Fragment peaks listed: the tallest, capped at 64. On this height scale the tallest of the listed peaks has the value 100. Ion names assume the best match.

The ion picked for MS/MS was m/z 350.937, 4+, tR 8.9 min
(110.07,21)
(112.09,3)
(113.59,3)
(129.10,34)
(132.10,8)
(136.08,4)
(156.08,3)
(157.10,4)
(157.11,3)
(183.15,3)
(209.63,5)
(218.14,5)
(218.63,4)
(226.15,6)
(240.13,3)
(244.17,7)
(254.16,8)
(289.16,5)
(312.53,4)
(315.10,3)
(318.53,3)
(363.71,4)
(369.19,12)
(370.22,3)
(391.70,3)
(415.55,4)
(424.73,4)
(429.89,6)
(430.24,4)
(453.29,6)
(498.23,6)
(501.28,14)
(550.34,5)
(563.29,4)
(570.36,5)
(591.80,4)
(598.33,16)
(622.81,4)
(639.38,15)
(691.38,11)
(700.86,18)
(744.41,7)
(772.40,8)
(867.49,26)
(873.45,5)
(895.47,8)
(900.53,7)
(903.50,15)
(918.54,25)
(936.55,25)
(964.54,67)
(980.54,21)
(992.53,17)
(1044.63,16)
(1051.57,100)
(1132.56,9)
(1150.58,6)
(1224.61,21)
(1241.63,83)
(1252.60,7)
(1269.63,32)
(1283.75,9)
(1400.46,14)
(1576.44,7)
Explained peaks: 110.07 (imm(H)); 112.09 (imm(R-NH3)); 132.10 (y1); 254.16 (b2); 369.19 (b3); 391.70 (b6++); 415.55 (y10+++); 498.23 (b4); 622.81 (y10++); 700.86 (parent++); 903.50 (y7); 1132.56 (b9); 1241.63 (a10); 1252.60 (b10-NH3); 1269.63 (b10)
Best match: RPDEQRHRGHL
Estimated probability: 99%
Mods: none | Formula: C57H93N25O17 | Monoisotopic mass: 1399.7181 Da | Cleavages seen: 7 of 10 | From protein: Tensin-2 (TNS2, Q63HR2) | Residues: 148-158 | Species: Homo sapiens

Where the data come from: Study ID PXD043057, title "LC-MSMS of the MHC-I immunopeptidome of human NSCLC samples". organism=Homo sapiens. Conditions of this sample: material: lung tumor tissue; clinical group: non-small cell lung carcinoma; extract: MHC class I immunoprecipitation (W6/32), eluted peptides. The workflow contained no protease digestion step. Acquired on orbitrap.